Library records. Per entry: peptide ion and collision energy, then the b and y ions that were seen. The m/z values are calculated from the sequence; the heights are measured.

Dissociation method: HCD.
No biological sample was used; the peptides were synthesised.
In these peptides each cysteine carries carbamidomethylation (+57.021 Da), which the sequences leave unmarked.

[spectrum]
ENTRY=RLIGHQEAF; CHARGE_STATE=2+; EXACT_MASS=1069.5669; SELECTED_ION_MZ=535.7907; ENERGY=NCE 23
#M/Z|int|Ion
166.086|3|y1
237.123|3|y2
270.192|2|b2
353.211|12|b6(2+)
366.166|3|y3
383.277|5|b3
417.733|54|b7(2+)
440.298|1|b4
453.251|100|b8(2+)
494.225|5|y4
577.357|13|b5
631.283|1|y5
688.305|3|y6
705.415|9|b6
801.389|2|y7
834.458|3|b7
905.495|1|b8

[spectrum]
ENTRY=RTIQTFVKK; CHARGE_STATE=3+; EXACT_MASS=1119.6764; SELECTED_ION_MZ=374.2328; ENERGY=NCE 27
#M/Z|int|Ion
147.113|20|y1
186.124|1|b3(2+)
187.642|2|y3(2+)
250.153|13|b4(2+)
258.156|26|b2
261.176|11|y4(2+)
275.208|27|y2
300.677|3|b5(2+)
311.700|7|y5(2+)
371.240|100|b3
374.276|35|y3
375.729|1|y6(2+)
487.793|5|b8(2+)
499.299|43|b4
521.345|43|y4
600.346|23|b5
622.392|54|y5
747.415|6|b6
750.451|4|y6
846.483|3|b7

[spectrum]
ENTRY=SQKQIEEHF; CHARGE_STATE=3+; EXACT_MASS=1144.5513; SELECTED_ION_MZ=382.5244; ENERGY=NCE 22
#M/Z|int|Ion
166.086|12|y1
216.098|20|b2
236.629|4|b4(2+)
281.119|1|y4(2+)
293.171|2|b5(2+)
303.145|14|y2
337.661|6|y5(2+)
344.193|7|b3
357.693|2|b6(2+)
401.690|1|y6(2+)
432.188|22|y3
465.738|100|y7(2+)
472.251|33|b4
490.743|6|b8(2+)
529.767|17|y8(2+)
561.230|57|y4
585.336|5|b5
674.314|18|y5
802.373|5|y6
843.421|1|b7

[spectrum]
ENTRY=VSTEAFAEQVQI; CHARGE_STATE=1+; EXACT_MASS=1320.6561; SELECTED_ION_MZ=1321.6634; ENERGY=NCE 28
#M/Z|int|Ion
260.160|22|y2
359.229|12|y3
417.198|5|b4
487.287|13|y4
488.235|28|b5
616.330|9|y5
635.304|39|b6
687.367|6|y6
706.341|41|b7
834.436|12|y7
835.383|52|b8
963.442|100|b9
1034.515|7|y9
1062.510|86|b10
1190.569|13|b11

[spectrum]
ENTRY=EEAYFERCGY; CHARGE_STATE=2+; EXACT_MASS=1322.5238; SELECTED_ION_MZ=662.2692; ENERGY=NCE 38
#M/Z|int|Ion
182.081|10|y1
239.103|4|y2
259.092|43|b2
330.130|14|b3
399.133|13|y3
493.193|1|b4
555.234|39|y4
684.277|49|y5
831.345|100|y6
925.405|1|b7
994.409|38|y7
1065.446|36|y8
1142.457|1|b9
1194.488|2|y9

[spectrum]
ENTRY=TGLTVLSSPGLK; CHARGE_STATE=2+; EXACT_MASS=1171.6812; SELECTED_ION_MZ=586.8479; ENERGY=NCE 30
#M/Z|int|Ion
147.113|12|y1
159.076|22|b2
260.197|3|y2
272.160|30|b3
317.218|3|y3
373.208|24|b4
400.747|2|y8(2+)
414.271|39|y4
451.271|3|y9(2+)
472.277|10|b5
501.303|24|y5
585.361|4|b6
588.335|61|y6
701.419|100|y7
800.488|50|y8
901.535|56|y9
1014.619|4|y10
1071.641|3|y11

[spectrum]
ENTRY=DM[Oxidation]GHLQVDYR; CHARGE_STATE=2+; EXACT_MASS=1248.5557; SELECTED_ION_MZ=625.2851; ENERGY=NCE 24
#M/Z|int|Ion
175.119|10|y1
338.182|100|y2
457.150|6|b4
465.743|8|y7(2+)
494.254|11|y8(2+)
552.278|6|y4
567.772|22|y9(2+)
570.234|6|b5
680.336|8|y5
793.420|11|y6
797.361|7|b7
912.388|60|b8
987.501|7|y8